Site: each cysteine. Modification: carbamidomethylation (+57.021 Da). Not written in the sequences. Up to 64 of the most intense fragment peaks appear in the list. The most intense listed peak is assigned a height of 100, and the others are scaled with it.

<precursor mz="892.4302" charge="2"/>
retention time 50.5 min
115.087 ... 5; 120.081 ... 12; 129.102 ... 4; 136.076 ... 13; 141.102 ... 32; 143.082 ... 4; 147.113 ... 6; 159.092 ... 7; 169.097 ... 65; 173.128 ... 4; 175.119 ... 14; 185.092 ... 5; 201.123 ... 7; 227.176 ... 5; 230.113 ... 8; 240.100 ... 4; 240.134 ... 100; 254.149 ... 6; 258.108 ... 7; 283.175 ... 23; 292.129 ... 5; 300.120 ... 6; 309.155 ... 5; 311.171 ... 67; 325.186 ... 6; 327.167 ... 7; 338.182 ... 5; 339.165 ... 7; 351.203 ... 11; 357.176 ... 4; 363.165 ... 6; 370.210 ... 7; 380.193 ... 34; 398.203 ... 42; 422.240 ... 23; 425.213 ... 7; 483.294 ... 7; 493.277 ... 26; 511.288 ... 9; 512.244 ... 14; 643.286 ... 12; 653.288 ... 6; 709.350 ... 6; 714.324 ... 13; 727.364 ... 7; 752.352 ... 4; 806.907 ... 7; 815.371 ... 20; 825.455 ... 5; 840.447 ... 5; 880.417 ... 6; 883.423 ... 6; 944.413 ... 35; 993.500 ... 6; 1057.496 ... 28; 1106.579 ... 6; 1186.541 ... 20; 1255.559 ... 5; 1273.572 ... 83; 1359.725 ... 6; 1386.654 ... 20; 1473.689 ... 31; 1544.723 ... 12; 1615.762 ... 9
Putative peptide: PAAASISEIETAMSSYR [near certain]
Molecular formula: C75H122N20O28S; Matched intensity: 82%
Matched peaks: b3 240.134; y11 1273.572; b4 311.171; b2 169.097; b5 398.203; y8 944.413; b5-H2O 380.193; a2 141.102; y13 1473.689; y9 1057.496; b6-H2O 493.277; a4 283.175; y7 815.371; y10 1186.541; y12 1386.654; y4 512.244; y1 175.119; imm(Y) 136.076; y6 714.324; y14 1544.723; y5 643.286; b6 511.288; y15 1615.762; internal AAS 230.113; a6 483.294; y3 425.213; internal SI 201.123; a5 370.210; b8 727.364; b8-H2O 709.350; prec-H2O(2+) 883.423; y11-H2O 1255.559; internal AA-CO 115.087; y2 338.182; b9 840.447; internal SI-CO 173.128; internal AA 143.082

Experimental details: Taxonomy: Arabidopsis thaliana. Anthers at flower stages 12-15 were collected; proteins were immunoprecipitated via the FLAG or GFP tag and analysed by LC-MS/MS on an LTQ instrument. Experimental condition: material: anthers; time: flower stage 12-15; genotype: QQS overexpression (35S:QQS-Flag); extract: anti-FLAG immunoprecipitation. The protease here was trypsin. These are HCD spectra acquired on LTQ.